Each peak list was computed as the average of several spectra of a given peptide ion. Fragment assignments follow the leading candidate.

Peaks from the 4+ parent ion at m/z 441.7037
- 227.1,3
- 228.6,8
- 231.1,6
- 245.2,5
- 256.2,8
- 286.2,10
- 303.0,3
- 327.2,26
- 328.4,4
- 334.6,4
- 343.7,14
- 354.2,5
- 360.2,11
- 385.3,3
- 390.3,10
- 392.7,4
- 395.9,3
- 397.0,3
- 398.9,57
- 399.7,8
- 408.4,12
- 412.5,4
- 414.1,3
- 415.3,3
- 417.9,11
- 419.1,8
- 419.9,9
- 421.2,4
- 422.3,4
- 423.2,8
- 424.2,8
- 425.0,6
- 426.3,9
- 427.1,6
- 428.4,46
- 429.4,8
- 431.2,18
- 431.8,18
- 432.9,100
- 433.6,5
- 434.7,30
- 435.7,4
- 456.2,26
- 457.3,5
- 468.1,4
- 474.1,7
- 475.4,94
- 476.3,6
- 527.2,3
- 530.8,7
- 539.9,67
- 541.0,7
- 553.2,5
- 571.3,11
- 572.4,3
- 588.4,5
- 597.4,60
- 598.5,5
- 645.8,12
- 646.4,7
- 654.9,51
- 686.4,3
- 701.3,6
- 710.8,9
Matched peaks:
- 228.6: b4^2
- 256.2: b2
- 286.2: b5^2
- 327.2: b3
- 343.7: b6^2
- 360.2: y6^2 or y9^3
- 398.9: y10^3
- 408.4: b7^2
- 417.9: y7^2
- 456.2: b4
- 457.3: b4 13C
- 475.4: y8^2
- 539.9: y9^2
- 571.3: b5
- 572.4: b5 13C
- 597.4: y10^2
- 645.8: y11-H2O^2
- 654.9: y11^2
Putative IDs:
- RVAEDDEDDDVETKK [confident, 99%]
Mods: none | Molecular formula: C70H114N20O33 | Monoisotopic mass: 1762.7857 Da | Intensity explained: 53% | Organism: Rattus norvegicus

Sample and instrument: The sample comes from Rattus norvegicus. Fragmentation technique: CID. MS2 resolution: low (0.5 m/z tolerance).